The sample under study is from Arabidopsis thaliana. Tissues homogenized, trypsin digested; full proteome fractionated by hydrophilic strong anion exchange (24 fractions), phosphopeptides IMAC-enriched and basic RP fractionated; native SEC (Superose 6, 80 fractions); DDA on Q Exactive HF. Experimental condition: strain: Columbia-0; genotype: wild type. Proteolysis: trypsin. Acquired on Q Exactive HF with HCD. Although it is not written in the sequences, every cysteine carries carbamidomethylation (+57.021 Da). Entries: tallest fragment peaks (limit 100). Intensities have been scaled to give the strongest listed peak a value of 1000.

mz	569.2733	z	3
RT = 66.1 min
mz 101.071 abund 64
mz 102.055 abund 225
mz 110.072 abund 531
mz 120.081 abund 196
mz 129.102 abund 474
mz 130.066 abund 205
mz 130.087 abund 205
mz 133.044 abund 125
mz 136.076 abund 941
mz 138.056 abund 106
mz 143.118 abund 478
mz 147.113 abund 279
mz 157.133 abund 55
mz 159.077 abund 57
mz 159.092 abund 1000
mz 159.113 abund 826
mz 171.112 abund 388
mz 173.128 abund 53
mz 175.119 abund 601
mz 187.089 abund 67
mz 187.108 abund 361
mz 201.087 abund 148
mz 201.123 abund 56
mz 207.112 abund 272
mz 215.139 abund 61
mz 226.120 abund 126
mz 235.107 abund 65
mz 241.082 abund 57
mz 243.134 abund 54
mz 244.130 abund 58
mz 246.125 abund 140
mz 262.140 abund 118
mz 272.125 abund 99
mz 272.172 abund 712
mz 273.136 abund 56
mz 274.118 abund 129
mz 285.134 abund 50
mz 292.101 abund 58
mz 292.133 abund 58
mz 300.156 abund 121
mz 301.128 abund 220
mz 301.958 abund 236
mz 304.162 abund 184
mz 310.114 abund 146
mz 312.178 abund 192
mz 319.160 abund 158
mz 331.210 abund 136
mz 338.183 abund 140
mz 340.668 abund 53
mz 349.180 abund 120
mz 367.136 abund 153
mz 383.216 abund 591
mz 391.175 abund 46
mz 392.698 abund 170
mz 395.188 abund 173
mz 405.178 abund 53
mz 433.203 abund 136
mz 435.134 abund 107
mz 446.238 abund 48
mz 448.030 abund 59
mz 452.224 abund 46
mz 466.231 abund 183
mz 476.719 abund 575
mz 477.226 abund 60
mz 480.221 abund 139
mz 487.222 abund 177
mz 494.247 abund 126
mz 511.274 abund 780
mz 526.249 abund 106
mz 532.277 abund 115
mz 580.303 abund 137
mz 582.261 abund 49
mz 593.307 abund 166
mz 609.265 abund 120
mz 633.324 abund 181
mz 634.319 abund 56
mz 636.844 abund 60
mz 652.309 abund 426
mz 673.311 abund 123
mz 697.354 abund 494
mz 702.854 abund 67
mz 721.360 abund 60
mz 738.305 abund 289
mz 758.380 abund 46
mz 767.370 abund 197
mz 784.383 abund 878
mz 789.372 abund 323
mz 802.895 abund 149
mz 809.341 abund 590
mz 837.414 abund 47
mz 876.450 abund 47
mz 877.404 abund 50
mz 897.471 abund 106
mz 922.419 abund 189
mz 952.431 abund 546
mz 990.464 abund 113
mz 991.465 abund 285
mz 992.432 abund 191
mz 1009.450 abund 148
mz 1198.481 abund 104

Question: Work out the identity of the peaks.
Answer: 175.119 (y1); 312.178 (y2); 383.216 (y3); 511.274 (y4); 697.354 (y5); 349.180 (y5 2+); 784.383 (y6); 392.698 (y6 2+); 897.471 (y7); 310.114 (b3); 367.136 (b4); 480.221 (b5); 609.265 (b6); 738.305 (b7); 809.341 (b8); 405.178 (b8 2+); 922.419 (b9); 1009.450 (b10); 494.247 (y4-NH3); 340.668 (y5-NH3 2+); 758.380 (y13-H2O 2+); 292.101 (b3-H2O); 452.224 (a5); 300.156 (int GIE); 101.071 (immonium Q); 102.055 (immonium E); 110.072 (immonium H); 159.092 (immonium W)

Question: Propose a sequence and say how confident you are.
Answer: GDHGIEEALSWQAHR
Probability: 99%
Probably co-isolated: SVYHWFGDK (2+), giving 147.113 (y1); 187.108 (b2); 262.140 (y2); 319.160 (y3); 466.231 (y4); 652.309 (y5); 673.311 (b5); 789.372 (y6); 877.404 (b7); 952.431 (y7); 992.432 (b8)